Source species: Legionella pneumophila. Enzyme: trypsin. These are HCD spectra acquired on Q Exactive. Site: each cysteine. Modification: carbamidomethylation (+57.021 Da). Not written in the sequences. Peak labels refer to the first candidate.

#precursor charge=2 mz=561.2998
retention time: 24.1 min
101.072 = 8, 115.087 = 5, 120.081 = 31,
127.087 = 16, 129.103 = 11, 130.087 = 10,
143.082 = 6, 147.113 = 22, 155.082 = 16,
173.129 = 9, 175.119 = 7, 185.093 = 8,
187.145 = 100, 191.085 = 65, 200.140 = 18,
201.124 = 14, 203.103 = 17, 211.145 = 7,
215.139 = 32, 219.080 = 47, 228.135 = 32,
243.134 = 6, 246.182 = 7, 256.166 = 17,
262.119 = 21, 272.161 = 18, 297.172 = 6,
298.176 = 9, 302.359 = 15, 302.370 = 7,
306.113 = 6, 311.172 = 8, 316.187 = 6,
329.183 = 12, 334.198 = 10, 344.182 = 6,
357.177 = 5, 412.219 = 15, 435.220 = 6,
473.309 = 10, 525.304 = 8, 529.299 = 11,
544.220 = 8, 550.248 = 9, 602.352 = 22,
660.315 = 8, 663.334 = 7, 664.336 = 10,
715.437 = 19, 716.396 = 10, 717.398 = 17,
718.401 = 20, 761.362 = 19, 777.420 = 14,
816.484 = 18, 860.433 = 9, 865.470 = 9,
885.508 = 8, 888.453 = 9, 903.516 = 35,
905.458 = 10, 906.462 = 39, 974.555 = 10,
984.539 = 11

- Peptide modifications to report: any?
  Yes, namely oxidation on M1.

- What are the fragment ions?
  y1 at 147.11, y2 at 246.18, y4 at 473.31, y5 at 602.35, y6 at 715.44, y7 at 816.48, y8 at 903.52, y9 at 974.56, b2 at 219.08, b3 at 306.11, y1-H2O at 129.10, y1-NH3 at 130.09, y8-H2O at 885.51, b2-CH4SO at 155.08, a2 at 191.09, precursor-CH4SO^2 at 529.30, int TIE at 344.18, int IEN at 357.18

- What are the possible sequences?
    M[Oxidation]ASTIENLVK: 99%

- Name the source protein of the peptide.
  27 kDa outer membrane protein (dsbA_2, A0A128ZWM7), residues 115 to 124 (other genes whose proteins hold it: 3).

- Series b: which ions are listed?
  b2 and b3.

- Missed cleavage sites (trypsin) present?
  The peptide contains none.